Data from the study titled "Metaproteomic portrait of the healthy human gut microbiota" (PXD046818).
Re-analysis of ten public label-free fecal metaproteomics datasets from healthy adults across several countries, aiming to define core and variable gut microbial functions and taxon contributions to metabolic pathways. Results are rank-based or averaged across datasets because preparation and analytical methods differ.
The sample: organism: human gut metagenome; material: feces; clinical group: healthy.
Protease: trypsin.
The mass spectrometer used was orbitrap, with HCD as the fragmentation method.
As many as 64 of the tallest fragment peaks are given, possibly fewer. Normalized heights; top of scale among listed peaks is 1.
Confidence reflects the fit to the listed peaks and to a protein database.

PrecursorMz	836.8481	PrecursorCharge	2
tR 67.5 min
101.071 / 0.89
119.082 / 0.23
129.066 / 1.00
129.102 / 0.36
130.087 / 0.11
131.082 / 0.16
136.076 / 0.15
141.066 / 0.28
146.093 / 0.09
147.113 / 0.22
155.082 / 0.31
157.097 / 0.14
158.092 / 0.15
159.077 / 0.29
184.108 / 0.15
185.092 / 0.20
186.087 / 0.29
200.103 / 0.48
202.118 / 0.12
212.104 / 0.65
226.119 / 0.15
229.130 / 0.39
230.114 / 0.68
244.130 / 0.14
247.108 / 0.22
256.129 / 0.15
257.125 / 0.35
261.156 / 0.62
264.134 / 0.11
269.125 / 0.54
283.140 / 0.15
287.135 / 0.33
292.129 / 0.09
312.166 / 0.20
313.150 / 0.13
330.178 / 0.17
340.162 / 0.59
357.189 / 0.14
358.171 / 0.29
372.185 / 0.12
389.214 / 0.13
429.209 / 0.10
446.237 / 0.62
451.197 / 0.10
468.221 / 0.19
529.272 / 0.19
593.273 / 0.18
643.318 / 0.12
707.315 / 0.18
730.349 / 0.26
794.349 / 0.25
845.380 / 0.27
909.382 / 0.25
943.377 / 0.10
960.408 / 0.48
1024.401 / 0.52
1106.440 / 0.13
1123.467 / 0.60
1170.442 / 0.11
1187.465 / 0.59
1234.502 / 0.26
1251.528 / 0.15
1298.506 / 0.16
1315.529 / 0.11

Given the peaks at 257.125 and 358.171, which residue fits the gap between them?
Between the peaks lies a gap of 101.046, matching threonine (T), for which the residue mass is 101.048.

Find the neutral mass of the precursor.
1671.682 Da, the result of (m/z minus 1.00728) times 2.

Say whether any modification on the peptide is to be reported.
Yes, oxidation on M12.

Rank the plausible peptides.
GAAGTQYDDSNM(+15.99)GQNK [very high, 99%]

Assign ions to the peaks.
101.07 (a2), 129.07 (b2), 129.10 (y1-H2O), 130.09 (y1-NH3), 131.08 (internal-GT-CO), 136.08 (Imm-Y), 141.07 (internal-GT-H2O), 147.11 (y1), 158.09 (internal-GQ-CO), 159.08 (internal-GT), 186.09 (internal-GQ), 200.10 (b3), 202.12 (internal-TQ-CO), 212.10 (internal-TQ-H2O), 229.13 (a4), 230.11 (internal-TQ), 244.13 (y2-NH3), 257.13 (b4), 261.16 (y2), 264.13 (internal-QY-CO), 269.13 (internal-GTQ-H2O), 287.14 (internal-GTQ), 292.13 (internal-QY), 330.18 (a5), 340.16 (b5-H2O), 358.17 (b5), 372.19 (y3-NH3), 389.21 (y3), 429.21 (y4-NH3), 446.24 (y4), 468.22 (b6-H2O), 529.27 (y5-CH4SO), 593.27 (y5), 643.32 (y6-CH4SO), 707.32 (y6), 730.35 (y7-CH4SO), 794.35 (y7), 845.38 (y8-CH4SO), 909.38 (y8), 960.41 (y9-CH4SO), 1024.40 (y9), 1123.47 (y10-CH4SO), 1170.44 (y10-NH3), 1187.47 (y10), 1251.53 (y11-CH4SO), 1298.51 (y11-NH3), 1315.53 (y11)